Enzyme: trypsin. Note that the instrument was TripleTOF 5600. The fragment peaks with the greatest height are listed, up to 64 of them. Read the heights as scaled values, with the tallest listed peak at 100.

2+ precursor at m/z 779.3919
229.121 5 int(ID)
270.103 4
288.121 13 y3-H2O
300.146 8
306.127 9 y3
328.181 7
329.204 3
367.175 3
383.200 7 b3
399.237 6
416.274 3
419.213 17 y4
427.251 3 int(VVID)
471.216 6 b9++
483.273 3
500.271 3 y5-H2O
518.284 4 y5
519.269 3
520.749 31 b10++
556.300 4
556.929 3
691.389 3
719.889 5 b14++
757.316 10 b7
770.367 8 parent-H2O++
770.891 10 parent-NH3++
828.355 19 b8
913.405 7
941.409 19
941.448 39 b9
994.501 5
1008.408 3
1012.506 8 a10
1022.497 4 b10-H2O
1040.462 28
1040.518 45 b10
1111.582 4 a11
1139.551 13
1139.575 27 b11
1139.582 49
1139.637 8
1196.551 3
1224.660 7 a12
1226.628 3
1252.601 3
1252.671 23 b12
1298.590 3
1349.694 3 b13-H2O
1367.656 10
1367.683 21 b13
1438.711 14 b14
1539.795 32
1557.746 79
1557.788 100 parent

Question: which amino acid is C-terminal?
T, that is, threonine.

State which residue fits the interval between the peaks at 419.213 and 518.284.
The gap is 99.071, which matches valine (V), residue mass 99.068.

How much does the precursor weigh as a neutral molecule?
The neutral mass is 1556.769 Da, from (m/z − 1.00728) × 2.

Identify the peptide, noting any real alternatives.
RPEGSDDALVVIDAT, 0.99

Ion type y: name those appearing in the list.
y3, y4 and y5.

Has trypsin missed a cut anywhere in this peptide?
Zero.

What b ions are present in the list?
b3, b7, b8, b9, b10, b11, b12, b13 and b14.

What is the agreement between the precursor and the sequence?
The theoretical value, m/z 779.3914, yields a relative error of +0.7 ppm.